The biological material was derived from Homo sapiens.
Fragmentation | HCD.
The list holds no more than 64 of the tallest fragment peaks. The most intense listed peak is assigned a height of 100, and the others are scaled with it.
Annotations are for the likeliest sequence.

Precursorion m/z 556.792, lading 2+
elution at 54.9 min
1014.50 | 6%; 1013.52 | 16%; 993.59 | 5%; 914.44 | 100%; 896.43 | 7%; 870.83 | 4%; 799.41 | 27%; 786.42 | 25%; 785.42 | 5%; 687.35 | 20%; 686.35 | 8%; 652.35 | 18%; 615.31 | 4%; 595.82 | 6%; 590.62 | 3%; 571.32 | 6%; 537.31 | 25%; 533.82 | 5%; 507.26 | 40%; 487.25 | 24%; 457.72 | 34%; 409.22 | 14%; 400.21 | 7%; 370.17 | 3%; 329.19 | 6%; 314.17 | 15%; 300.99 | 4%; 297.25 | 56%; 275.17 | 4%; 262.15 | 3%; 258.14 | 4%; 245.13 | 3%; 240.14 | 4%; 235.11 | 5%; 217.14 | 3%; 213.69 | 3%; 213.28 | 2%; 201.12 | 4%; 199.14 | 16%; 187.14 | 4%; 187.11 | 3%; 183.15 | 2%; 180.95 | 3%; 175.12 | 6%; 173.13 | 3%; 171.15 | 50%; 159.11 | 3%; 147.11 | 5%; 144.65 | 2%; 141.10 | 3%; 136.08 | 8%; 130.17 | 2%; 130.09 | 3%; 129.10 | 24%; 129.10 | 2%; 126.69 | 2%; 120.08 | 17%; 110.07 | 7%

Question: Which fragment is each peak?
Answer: 120.08: immonium F | 171.15: a2 | 175.12: y1 | 199.14: b2 | 235.11: internal FS | 245.13: y2-NH3 | 262.15: y2 | 314.17: b3 | 400.21: y6++ | 409.22: y3 | 457.72: y7++ | 507.26: y8++ | 537.31: y4 | 652.35: y5 | 686.35: b6-H2O | 799.41: y6 | 896.43: y7-H2O | 914.44: y7 | 1013.52: y8

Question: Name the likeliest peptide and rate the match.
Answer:
1. VVDFDKFSR (confidence 99%)

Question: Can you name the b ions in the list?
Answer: b2 and b3.

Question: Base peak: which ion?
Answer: Assignment for m/z 914.44: y7, i.e. the last 7 residues (DFDKFSR), charge 1+.

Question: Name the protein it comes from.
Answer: Synaptotagmin-17 (SYT17, Q9BSW7), residues 278 to 286.

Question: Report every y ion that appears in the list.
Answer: y1, y2, y3, y4, y5, y6, y7 and y8.